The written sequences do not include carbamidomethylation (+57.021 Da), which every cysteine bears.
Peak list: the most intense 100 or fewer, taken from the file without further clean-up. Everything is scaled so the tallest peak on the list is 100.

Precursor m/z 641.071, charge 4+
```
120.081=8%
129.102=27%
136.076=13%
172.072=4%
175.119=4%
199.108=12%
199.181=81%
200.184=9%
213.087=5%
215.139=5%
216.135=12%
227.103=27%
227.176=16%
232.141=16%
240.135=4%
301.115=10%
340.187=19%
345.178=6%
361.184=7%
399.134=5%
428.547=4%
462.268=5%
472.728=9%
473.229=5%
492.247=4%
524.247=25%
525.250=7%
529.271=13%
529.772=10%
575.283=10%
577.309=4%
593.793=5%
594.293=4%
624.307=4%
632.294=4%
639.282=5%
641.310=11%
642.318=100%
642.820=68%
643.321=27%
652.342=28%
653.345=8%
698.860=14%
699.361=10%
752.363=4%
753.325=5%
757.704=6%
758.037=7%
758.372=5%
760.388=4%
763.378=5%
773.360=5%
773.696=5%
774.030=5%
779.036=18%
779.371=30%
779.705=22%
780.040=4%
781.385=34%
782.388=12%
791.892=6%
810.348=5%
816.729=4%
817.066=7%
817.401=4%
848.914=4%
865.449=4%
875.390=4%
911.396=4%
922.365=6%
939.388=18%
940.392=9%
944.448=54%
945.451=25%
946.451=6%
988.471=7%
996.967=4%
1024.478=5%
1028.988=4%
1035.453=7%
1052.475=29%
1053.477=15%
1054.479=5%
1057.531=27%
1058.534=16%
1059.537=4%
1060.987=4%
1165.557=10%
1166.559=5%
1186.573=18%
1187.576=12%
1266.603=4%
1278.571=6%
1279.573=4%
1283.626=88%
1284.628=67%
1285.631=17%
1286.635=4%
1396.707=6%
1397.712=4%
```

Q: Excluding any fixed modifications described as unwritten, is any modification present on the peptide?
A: Yes, the peptide has oxidation on M7.

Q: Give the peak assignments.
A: {"175.12": "y1", "232.14": "y2", "361.18": "y3", "524.25": "y4", "652.34": "y5", "781.39": "y6", "944.45": "y7", "472.73": "y7^2", "1057.53": "y8", "529.27": "y8^2", "1186.57": "y9", "593.79": "y9^2", "1283.63": "y10", "428.55": "y10^3", "1396.71": "y11", "698.86": "y11^2", "763.38": "y12^2", "791.89": "y13^2", "848.91": "y14^2", "779.04": "y19^3", "816.73": "y20^3", "227.18": "b2", "865.45": "b7", "1165.56": "b10", "1266.60": "y10-17", "199.18": "a2", "172.07": "internal NG", "199.11": "internal PE-28", "216.14": "internal SK", "227.10": "internal PE", "301.12": "internal NGE", "340.19": "internal EIP", "345.18": "internal SKE", "492.25": "internal SKEF", "632.29": "internal PELYE", "760.39": "internal PELYEK", "120.08": "Imm-F", "136.08": "Imm-Y", "200.18": "a2 13C", "473.23": "y7^2 13C", "525.25": "y4 13C", "529.77": "y8^2 13C", "594.29": "y9^2 13C", "653.35": "y5 13C", "699.36": "y11^2 13C", "779.37": "y19^3 13C", "779.71": "y19^3 13C2", "780.04": "y19^3 13C3", "782.39": "y6 13C", "817.07": "y20^3 13C", "817.40": "y20^3 13C2", "945.45": "y7 13C", "946.45": "y7 13C2", "1058.53": "y8 13C", "1059.54": "y8 13C2", "1166.56": "b10 13C", "1187.58": "y9 13C", "1284.63": "y10 13C", "1285.63": "y10 13C2", "1286.64": "y10 13C3", "1397.71": "y11 13C"}

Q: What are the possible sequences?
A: LISKEFM[+15.9949]NGEIPELYEKYEGR [0.99]

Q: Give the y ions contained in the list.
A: y1, y2, y3, y4, y5, y6, y7, y8, y9, y10, y11, y12, y13, y14, y19 and y20.

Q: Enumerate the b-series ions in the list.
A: b2, b7 and b10.

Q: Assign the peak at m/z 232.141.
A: At m/z 232.141: y2, corresponding to the last 2 residues (GR), charge 1+.